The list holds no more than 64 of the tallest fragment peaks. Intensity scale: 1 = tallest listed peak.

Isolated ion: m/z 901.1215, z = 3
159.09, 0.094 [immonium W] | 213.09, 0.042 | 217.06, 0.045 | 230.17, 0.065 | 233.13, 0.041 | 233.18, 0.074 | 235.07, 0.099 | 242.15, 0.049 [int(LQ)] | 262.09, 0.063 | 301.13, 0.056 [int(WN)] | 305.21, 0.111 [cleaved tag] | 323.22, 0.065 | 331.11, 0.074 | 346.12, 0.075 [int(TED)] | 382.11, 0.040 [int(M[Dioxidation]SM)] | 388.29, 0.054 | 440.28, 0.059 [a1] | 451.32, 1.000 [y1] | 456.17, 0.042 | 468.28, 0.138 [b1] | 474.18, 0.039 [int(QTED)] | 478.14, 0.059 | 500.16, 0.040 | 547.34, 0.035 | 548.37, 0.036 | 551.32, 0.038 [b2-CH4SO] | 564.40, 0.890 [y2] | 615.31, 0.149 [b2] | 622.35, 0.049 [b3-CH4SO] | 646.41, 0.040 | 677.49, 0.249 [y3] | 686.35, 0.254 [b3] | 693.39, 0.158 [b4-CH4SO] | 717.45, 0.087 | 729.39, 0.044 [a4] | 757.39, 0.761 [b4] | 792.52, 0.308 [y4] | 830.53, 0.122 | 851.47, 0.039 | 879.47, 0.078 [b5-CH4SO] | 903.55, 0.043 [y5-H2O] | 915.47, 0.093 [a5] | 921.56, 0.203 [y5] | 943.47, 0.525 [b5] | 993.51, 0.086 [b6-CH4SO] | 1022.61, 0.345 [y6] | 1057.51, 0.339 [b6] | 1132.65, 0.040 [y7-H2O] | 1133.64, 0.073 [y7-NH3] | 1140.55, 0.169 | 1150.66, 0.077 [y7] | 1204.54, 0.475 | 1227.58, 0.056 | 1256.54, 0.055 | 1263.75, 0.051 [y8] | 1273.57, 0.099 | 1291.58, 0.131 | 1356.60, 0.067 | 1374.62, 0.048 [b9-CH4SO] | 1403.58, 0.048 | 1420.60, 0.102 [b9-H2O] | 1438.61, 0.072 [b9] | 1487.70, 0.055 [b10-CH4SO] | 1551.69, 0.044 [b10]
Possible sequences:
* [TMTpro]-YM[Oxidation]AAWNM[Dioxidation]SMLQTEDIIK[TMTpro]: 0.70
* [TMTpro]-YM[Oxidation]AAWNMSM[Dioxidation]LQTEDIIK[TMTpro]: 0.20
Localization is not certain.
Neutral mass: 2700.343 Da

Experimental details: Sampled organism(s): Python bivittatus. Sample conditions: material: heart ventricle tissue; mixed: pooled feeding timepoints (TMT multiplex). The protein sample was treated with trypsin for digestion. Instrument | Q Exactive HF-X. Note that fragments of known charge are reported as if singly charged.